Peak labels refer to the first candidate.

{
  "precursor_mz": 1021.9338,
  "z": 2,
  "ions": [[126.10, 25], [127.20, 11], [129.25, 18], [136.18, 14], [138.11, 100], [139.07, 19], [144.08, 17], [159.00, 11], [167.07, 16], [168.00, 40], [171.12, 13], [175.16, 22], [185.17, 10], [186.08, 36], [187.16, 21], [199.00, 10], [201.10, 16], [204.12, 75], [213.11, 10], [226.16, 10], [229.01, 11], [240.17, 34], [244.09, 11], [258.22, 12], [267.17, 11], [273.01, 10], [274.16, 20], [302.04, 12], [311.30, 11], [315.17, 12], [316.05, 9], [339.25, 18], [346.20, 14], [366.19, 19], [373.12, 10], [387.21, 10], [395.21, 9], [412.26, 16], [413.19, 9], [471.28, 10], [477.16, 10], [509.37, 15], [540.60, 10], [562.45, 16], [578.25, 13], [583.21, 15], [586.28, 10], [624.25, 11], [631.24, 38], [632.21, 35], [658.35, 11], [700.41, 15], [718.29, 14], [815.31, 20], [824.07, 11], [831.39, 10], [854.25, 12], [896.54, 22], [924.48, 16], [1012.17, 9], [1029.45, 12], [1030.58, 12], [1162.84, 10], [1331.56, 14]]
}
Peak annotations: no assignments
Peptide: unknown
Precursor neutral mass: 2041.853 Da

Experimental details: Sampled organism(s): Mus musculus. The experiment used Orbitrap Fusion Lumos as its mass spectrometer. MS2 resolution: low (0.5 m/z tolerance).